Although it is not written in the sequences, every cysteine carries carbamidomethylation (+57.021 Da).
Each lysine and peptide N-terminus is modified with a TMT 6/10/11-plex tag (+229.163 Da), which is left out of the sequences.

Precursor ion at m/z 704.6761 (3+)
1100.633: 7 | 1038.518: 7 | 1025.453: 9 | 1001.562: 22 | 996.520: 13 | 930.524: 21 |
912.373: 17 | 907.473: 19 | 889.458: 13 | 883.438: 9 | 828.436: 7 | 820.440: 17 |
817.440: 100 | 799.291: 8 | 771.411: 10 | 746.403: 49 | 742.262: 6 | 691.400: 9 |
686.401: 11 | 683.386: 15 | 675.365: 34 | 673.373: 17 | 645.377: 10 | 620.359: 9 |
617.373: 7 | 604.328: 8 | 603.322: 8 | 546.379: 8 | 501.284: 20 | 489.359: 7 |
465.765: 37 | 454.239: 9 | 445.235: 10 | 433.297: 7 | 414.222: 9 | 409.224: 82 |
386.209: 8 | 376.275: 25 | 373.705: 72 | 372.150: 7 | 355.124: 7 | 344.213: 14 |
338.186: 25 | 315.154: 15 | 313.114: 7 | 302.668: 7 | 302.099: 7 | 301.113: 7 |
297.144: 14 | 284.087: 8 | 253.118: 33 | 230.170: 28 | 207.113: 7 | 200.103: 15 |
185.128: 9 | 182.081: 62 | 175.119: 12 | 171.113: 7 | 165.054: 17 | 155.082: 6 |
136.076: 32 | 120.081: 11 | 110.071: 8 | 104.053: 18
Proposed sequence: NPYAAALAVDGEDGGTGAAY (prob. 99%)
PTMs: only the fixed ones
Mass error: +2.6 ppm
Intensity explained: 39%
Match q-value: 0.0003
Residues whose order the peaks leave open: P2-Y3, D10-A18
Peak labels:
1100.633: 7 <b9> | 1038.518: 7 <?> | 1025.453: 9 <?> | 1001.562: 22 <b8> | 996.520: 13 <?> | 930.524: 21 <b7> |
912.373: 17 <?> | 907.473: 19 <?> | 889.458: 13 <?> | 883.438: 9 <?> | 828.436: 7 <?> | 820.440: 17 <?> |
817.440: 100 <b6> | 799.291: 8 <?> | 771.411: 10 <?> | 746.403: 49 <b5> | 742.262: 6 <?> | 691.400: 9 <?> |
686.401: 11 <?> | 683.386: 15 <?> | 675.365: 34 <b4> | 673.373: 17 <?> | 645.377: 10 <?> | 620.359: 9 <?> |
617.373: 7 <?> | 604.328: 8 <b3> | 603.322: 8 <?> | 546.379: 8 <?> | 501.284: 20 <?> | 489.359: 7 <?> |
465.765: 37 <?> | 454.239: 9 <?> | 445.235: 10 <?> | 433.297: 7 <?> | 414.222: 9 <?> | 409.224: 82 <?> |
386.209: 8 <?> | 376.275: 25 <?> | 373.705: 72 <?> | 372.150: 7 <?> | 355.124: 7 <?> | 344.213: 14 <b1> |
338.186: 25 <?> | 315.154: 15 <?> | 313.114: 7 <?> | 302.668: 7 <?> | 302.099: 7 <int DGE> | 301.113: 7 <?> |
297.144: 14 <?> | 284.087: 8 <int DGE-18> | 253.118: 33 <y2> | 230.170: 28 <cleaved tag> | 207.113: 7 <?> | 200.103: 15 <int GAA> |
185.128: 9 <?> | 182.081: 62 <y1> | 175.119: 12 <?> | 171.113: 7 <?> | 165.054: 17 <?> | 155.082: 6 <?> |
136.076: 32 <immonium Y> | 120.081: 11 <?> | 110.071: 8 <?> | 104.053: 18 <?>

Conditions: Derived from Oceanidesulfovibrio marinus. Proteolysis was carried out with trypsin. Setup: Q Exactive Plus, HCD.